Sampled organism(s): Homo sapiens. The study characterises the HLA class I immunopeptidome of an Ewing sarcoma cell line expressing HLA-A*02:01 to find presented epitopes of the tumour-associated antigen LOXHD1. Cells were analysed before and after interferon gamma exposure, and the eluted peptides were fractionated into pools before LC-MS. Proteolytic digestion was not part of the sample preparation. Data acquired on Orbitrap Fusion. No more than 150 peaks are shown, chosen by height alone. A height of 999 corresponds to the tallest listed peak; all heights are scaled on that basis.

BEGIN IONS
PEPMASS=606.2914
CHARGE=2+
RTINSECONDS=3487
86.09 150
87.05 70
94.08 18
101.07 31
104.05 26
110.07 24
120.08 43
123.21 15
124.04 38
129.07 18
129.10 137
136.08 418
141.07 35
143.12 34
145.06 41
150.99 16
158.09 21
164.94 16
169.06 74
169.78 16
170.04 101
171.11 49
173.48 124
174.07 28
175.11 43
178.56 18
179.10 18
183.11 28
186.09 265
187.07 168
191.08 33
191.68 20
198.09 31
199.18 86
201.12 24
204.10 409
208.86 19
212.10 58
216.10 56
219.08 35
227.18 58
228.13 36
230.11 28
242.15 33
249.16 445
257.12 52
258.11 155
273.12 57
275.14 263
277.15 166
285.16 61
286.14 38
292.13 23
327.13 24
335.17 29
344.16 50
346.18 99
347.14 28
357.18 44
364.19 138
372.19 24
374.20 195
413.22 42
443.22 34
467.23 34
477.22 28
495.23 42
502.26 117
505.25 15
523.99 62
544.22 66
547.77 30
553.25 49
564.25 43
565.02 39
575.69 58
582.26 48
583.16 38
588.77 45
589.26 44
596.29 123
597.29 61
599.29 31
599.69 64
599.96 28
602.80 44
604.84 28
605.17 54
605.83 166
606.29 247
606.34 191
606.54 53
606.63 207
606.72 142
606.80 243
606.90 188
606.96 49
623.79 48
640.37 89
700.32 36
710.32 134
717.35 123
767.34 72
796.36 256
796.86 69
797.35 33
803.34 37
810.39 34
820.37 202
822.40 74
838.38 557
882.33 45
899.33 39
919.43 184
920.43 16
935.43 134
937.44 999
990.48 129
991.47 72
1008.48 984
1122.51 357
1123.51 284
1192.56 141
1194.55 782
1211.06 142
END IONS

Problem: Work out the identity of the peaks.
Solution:
m/z 204.10: y2
m/z 275.14: y3
m/z 374.20: y4
m/z 502.26: y6
m/z 717.35: y8
m/z 935.43: y10
m/z 277.15: b2
m/z 364.19: b3
m/z 495.23: b4
m/z 582.26: b5
m/z 710.32: b6
m/z 767.34: b7
m/z 838.38: b8
m/z 937.44: b9
m/z 1008.48: b10
m/z 186.09: y2-H2O
m/z 187.07: y2-NH3
m/z 257.12: y3-H2O
m/z 258.11: y3-NH3
m/z 357.18: y4-NH3
m/z 700.32: y8-NH3
m/z 346.18: b3-H2O
m/z 477.22: b4-H2O
m/z 564.25: b5-H2O
m/z 820.37: b8-H2O
m/z 919.43: b9-H2O
m/z 990.48: b10-H2O
m/z 249.16: a2
m/z 467.23: a4
m/z 810.39: a8
m/z 606.29: parent++
m/z 129.07: internal GA
m/z 143.12: internal AV-CO
m/z 171.11: internal AV
m/z 183.11: internal LS-H2O
m/z 191.08: internal SM-CO
m/z 198.09: internal SQ-H2O
m/z 201.12: internal LS
m/z 216.10: internal SQ
m/z 219.08: internal SM
m/z 228.13: internal GAV
m/z 242.15: internal AVA
m/z 273.12: internal SQG
m/z 285.16: internal VAN
m/z 344.16: internal SQGA
m/z 347.14: internal MSQ
m/z 86.09: imm L/I
m/z 87.05: imm N
m/z 101.07: imm Q
m/z 104.05: imm M
m/z 136.08: imm Y
m/z 920.43: b9-H2O M+1

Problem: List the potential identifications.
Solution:
- YLSMSQGAVANA - 0.99